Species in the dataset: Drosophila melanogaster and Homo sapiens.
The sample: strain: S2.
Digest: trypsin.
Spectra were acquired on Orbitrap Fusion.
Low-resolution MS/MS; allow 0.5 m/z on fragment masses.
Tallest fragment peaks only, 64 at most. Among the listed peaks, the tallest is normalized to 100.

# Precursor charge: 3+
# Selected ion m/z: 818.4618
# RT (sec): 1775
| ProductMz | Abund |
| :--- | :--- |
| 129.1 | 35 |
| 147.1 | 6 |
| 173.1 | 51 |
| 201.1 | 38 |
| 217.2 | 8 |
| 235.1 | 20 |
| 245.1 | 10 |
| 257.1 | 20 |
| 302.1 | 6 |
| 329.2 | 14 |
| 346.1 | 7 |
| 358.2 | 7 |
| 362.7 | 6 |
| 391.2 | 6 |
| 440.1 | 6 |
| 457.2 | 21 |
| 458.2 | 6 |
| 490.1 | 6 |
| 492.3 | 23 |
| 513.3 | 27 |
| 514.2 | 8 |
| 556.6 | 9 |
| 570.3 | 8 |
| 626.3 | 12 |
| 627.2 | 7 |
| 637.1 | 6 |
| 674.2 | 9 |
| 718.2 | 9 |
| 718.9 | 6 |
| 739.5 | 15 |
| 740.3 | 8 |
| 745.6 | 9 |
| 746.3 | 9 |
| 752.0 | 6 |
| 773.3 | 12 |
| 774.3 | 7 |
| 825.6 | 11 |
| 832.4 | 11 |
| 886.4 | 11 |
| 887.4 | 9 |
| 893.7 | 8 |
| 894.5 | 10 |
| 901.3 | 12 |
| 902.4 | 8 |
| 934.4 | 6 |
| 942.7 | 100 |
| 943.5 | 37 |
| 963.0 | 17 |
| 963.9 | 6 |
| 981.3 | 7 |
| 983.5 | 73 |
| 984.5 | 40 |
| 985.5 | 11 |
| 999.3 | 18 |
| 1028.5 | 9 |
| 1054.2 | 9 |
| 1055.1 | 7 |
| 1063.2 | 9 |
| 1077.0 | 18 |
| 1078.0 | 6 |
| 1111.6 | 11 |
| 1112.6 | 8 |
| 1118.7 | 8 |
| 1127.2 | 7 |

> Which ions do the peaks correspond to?
173.1 = a2 | 201.1 = b2 | 257.1 = y4^2 | 329.2 = b3 | 440.1 = b4-NH3 | 457.2 = b4 | 458.2 = b4 M+1 | 492.3 = y8^2 | 513.3 = y4 | 514.2 = y4 M+1 | 556.6 = y9^2 | 570.3 = b5 | 626.3 = y5 | 627.2 = y5 M+1 | 739.5 = y6 | 740.3 = y6 M+1 | 825.6 = y13^2 | 886.4 = y7 | 934.4 = b8-NH3 | 942.7 = y15^2 | 983.5 = y8 | 984.5 = y8 M+1 | 999.3 = y16^2 | 1054.2 = y17-H2O^2 | 1063.2 = y17^2 | 1111.6 = y9 | 1112.6 = y9 M+1 | 1127.2 = y18^2

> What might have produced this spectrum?
  SLQQIPHFYEVKPFIIPQLR, 0.99